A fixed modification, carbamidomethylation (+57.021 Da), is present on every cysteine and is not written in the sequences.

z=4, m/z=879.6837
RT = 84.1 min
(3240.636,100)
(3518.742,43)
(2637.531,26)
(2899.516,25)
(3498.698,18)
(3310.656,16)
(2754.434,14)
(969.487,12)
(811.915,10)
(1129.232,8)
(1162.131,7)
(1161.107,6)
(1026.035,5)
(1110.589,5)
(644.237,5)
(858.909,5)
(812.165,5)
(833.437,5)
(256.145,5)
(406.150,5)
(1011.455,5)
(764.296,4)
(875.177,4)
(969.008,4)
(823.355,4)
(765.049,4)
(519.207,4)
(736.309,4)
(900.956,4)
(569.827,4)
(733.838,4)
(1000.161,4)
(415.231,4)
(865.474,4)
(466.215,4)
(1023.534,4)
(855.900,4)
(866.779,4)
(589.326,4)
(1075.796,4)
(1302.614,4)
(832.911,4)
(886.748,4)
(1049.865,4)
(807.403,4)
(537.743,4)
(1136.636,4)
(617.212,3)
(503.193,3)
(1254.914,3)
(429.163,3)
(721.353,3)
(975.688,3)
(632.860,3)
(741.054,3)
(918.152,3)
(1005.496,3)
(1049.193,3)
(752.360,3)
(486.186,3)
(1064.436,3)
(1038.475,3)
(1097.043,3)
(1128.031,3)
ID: MGSPEDFGNFITAVIHEGSFDKLASYIDQAKK
Confidence in the match: probable
Elemental formula: C158H239N39O50S
Calculated mass: 3514.7079 Da
Precursor error: -0.6 ppm
Bond coverage: 13 of 31
Assigned peaks: 429.163: internal-SPED | 589.326: y(5) | 617.212: b(6) | 632.860: y(11)^2 | 764.296: b(7) | 858.909: b(16)^2 | 865.474: y(7) | 875.177: precursor-18^4 | 918.152: y(25)^3 | 969.008: y(17)^2 | 1005.496: y(27)^3 | 1023.534: y(9) | 1110.589: y(20)^2 | 1136.636: y(10) | 1161.107: y(21)^2 | 2899.516: y(26) | 3240.636: y(29) | 3310.656: y(30)-17

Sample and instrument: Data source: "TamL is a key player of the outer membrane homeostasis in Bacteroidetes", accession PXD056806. Sample species: Flavobacterium johnsoniae. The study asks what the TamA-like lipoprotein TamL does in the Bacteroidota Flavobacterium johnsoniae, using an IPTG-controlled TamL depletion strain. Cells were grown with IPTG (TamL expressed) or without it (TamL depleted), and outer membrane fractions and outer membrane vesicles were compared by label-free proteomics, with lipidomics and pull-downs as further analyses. The sample: medium: CYE medium. Peptides were generated by digestion with trypsin. Spectra from timsTOF Pro.